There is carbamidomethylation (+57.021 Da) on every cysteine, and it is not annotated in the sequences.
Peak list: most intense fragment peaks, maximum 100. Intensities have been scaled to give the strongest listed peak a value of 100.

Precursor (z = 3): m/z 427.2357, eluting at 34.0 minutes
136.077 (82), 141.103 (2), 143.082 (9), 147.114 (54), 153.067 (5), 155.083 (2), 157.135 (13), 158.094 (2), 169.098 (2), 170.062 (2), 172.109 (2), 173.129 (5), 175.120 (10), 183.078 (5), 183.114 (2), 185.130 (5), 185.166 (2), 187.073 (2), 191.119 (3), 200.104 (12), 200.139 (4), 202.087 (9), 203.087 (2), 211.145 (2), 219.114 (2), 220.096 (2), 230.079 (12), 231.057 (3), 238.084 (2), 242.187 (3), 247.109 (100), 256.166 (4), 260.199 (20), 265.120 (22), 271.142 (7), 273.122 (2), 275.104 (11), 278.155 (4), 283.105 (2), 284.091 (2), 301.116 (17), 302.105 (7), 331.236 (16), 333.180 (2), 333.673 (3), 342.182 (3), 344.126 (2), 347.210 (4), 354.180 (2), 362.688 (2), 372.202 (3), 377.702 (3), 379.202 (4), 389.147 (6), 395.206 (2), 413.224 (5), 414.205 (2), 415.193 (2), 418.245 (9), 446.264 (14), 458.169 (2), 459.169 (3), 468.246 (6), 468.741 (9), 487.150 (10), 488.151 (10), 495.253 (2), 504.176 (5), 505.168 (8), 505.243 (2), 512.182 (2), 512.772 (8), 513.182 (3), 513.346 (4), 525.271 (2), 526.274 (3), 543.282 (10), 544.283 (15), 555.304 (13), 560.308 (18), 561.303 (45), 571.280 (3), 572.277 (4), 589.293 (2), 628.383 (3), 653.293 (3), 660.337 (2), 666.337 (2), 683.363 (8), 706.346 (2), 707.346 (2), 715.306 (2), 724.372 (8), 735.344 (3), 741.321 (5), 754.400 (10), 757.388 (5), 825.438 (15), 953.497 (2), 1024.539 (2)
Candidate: AAIAQAAQHAATR
Probability correct: 99%
Formula: C53H90N20O17 | Mass error: +4.7 ppm | Backbone bonds with an ion: 10 of 12 | From protein: Very long-chain specific acyl-CoA dehydrogenase, mitochondrial (A0A8R2LU12) | Taxon: Bombyx mori | Residues the ladder does not order: A11-T12
Ions assigned: b2 = 143.08; y1-NH3 = 158.09; y1 = 175.12; b3 = 256.17; int AQA = 271.14; y5²⁺ = 278.16; y6-H2O²⁺ = 333.18; y6-NH3²⁺ = 333.67; y6²⁺ = 342.18; y3 = 347.21; y7²⁺ = 377.70; y8²⁺ = 413.22; y4 = 418.25; y9-H2O²⁺ = 468.25; y9-NH3²⁺ = 468.74; y10²⁺ = 512.77; b12-H2O²⁺ = 544.28; y5 = 555.30; y11-H2O²⁺ = 560.31; y6-NH3 = 666.34; y6 = 683.36; y7 = 754.40; y8 = 825.44; y9 = 953.50; y10 = 1024.54

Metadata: Origin (species): Bombyx mori. Experimental condition: material: whole animal; time: egg, freshly laid (white); stage: egg. Digest: trypsin. Instrument = Orbitrap Exploris 480; fragmentation = HCD.